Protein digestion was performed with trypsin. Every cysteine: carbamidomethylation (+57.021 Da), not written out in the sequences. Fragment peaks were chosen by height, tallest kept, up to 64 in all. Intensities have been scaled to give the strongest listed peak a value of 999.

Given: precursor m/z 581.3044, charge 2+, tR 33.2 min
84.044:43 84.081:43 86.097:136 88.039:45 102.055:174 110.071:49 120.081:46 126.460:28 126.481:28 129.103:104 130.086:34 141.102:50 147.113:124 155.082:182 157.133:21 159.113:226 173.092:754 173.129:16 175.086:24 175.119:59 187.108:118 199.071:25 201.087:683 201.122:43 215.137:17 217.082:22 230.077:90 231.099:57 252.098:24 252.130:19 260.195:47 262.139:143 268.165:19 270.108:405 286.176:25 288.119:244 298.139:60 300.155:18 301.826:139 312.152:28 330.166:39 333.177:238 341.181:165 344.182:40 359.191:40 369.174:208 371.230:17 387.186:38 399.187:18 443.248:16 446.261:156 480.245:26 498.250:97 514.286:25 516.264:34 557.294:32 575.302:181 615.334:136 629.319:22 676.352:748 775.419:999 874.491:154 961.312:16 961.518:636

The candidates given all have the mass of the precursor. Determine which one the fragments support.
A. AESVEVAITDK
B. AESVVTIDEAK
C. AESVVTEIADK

AESVVTEIADK, option C.

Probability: 0.99
Peaks accounted for:
y7: 775.42
a2: 173.09
y6: 676.35
b2: 201.09
y9: 961.52
b3-H2O: 270.11
b3: 288.12
y3: 333.18
int SV-CO: 159.11
b4-H2O: 369.17
y5: 575.30
E immonium: 102.06
y4: 446.26
y8: 874.49
y2: 262.14
L/I immonium: 86.10
y1: 147.11
int SV: 187.11
y1-H2O: 129.10
int TE: 231.10
D immonium: 88.04
E-H2O immonium: 84.04
K-NH3 immonium: 84.08
int VT: 201.12
int TEI: 344.18
a4: 359.19
y6-NH3(2+): 330.17
b4: 387.19
y1-NH3: 130.09
y5-H2O: 557.29
int ES-H2O: 199.07
int SVV: 286.18
int ES: 217.08
int SVV-H2O: 268.17
int IAD: 300.16
int VT-CO: 173.13
int VTEI: 443.25